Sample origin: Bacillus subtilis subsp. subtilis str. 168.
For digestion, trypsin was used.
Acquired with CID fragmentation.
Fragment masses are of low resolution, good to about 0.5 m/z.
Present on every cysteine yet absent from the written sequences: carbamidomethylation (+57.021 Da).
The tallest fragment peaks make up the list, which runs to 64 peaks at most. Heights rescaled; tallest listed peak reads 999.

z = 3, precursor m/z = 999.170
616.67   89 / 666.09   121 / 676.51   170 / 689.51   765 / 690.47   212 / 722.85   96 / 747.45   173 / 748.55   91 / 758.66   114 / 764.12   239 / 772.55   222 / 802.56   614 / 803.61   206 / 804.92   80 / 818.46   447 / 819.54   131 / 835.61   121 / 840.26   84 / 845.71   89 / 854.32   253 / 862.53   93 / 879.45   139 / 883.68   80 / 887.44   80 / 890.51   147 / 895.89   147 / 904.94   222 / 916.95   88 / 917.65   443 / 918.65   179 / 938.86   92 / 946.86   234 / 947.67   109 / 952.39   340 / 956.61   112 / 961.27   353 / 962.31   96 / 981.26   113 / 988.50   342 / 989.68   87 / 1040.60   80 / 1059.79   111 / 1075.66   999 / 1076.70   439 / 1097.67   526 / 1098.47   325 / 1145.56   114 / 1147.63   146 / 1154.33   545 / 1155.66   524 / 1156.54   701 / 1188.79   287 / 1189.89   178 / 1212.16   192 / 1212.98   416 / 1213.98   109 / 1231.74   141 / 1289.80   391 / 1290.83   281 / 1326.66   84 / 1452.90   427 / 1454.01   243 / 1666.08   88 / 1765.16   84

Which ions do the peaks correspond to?
689.51 (y6); 802.56 (y7); 917.65 (y8); 988.50 (y9); 1075.66 (y10); 1188.79 (y11); 1289.80 (y12); 1452.90 (y13); 1666.08 (y15); 1765.16 (y16); 676.51 (b5); 747.45 (b6); 818.46 (b7); 1059.79 (b9); 1231.74 (b11); 616.67 (b11++); 666.09 (b12++); 722.85 (b13++); 772.55 (b14++); 904.94 (b16++); 961.27 (b17++); 1097.67 (b20++); 1154.33 (b21++); 690.47 (y6 13C); 748.55 (b6 13C); 803.61 (y7 13C); 819.54 (b7 13C); 918.65 (y8 13C); 989.68 (y9 13C); 1076.70 (y10 13C); 1189.89 (y11 13C); 1290.83 (y12 13C); 1454.01 (y13 13C)

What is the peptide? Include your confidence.
RFNEEAAKLGDVNVYTISADLPFAQAR
P(correct): 99%
Other candidates: none in contention